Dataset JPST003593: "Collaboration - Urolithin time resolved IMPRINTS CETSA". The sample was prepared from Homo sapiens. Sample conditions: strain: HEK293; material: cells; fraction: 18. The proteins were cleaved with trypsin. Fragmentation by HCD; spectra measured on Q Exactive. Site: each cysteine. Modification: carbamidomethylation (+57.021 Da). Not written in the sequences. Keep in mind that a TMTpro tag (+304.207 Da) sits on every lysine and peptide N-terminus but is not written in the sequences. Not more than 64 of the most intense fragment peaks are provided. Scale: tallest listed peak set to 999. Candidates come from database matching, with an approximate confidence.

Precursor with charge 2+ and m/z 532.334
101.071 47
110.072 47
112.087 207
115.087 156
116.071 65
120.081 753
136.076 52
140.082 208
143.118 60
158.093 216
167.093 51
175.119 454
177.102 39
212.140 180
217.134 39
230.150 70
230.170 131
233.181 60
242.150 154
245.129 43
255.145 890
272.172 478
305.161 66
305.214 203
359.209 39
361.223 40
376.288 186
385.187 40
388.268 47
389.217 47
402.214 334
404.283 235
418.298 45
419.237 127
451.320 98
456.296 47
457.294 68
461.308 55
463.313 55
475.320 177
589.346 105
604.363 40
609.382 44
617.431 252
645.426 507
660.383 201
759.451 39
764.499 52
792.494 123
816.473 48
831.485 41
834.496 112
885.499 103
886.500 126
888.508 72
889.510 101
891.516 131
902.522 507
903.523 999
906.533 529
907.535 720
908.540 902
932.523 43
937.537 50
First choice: VAGIFPR (highly likely)
Molecular formula: C44[13C]7H83N11[15N]2O11 | Calculated monoisotopic mass: 1062.6511 Da | Share of listed intensity explained: 47% | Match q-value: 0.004 | Protein's organism: Homo sapiens | Order not fixed by the main ion series: G3-I4
Peak identities:
112.087  imm(R-NH3)
120.081  imm(F)
158.093  y1-NH3+
175.119  y1+
242.150  int AGI
255.145  y2-NH3+
272.172  y2+
305.214  tag ion
376.288  a1+
389.217  int AGIF
402.214  y3-NH3+
404.283  b1+
419.237  y3+
475.320  b2+
589.346  y5+
617.431  a4+
645.426  b4+
660.383  y6+
764.499  a5+
792.494  b5+